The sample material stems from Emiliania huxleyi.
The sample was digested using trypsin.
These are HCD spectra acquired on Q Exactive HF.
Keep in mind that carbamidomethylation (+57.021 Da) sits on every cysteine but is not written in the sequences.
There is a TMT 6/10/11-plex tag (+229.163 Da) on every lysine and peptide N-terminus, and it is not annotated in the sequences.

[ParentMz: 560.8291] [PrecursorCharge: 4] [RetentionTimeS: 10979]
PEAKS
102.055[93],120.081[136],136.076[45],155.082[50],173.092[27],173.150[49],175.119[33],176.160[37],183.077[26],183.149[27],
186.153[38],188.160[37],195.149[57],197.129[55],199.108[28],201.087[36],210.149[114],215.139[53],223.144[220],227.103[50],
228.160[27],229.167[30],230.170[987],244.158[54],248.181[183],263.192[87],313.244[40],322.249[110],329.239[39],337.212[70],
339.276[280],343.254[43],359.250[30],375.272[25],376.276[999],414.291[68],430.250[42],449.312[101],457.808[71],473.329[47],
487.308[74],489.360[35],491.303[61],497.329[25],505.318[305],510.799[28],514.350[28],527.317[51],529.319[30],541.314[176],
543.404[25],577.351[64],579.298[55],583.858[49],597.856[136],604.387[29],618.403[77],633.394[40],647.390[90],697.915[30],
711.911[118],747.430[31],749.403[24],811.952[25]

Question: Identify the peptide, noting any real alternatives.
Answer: VQERPIELVEAEIEK (0.99)

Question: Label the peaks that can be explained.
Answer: 102.055 is imm(E); 230.170 is cleaved tag; 244.158 is y2-18^2+; 329.239 is b1; 359.250 is y1-17; 376.276 is y1; 487.308 is y2-18; 505.318 is y2; 541.314 is b7^2+; 597.856 is b8^2+; 618.403 is y3; 647.390 is b9^2+; 711.911 is b10^2+; 747.430 is b11^2+; 811.952 is b12^2+